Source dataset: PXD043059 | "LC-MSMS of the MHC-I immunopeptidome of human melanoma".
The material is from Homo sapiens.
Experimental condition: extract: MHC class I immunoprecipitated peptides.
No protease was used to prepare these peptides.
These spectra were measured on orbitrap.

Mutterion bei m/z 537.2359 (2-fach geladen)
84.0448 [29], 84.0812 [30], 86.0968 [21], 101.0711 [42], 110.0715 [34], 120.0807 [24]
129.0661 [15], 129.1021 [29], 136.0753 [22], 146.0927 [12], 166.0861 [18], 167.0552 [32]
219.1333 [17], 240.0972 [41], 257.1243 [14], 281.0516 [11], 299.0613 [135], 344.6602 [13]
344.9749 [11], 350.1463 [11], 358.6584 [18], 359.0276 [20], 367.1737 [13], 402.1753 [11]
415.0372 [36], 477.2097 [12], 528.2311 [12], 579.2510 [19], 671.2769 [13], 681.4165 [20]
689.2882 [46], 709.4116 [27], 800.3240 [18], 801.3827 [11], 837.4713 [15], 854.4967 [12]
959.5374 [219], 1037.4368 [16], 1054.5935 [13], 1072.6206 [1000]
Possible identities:
1. QQQPDHSSF (confidence 0.99)
Formula: C45H64N14O17; Theoretical neutral mass: 1072.4574 Da; Matched intensity: 17%; Bonds covered: 4 of 8; Species: Homo sapiens; Order not fixed by the main ion series: P4-D5, H6-S8
Fragment ions: 84.0448 immonium Q-NH3, 101.0711 a1, 110.0715 immonium H, 120.0807 immonium F, 166.0861 y1, 240.0972 b2-NH3, 257.1243 b2, 358.6584 b6-H2O^2+, 367.1737 b3-H2O, 402.1753 b7-H2O^2+, 477.2097 y4, 528.2311 precursor-H2O^2+, 579.2510 b5-H2O, 671.2769 y6-H2O, 689.2882 y6, 800.3240 y7-NH3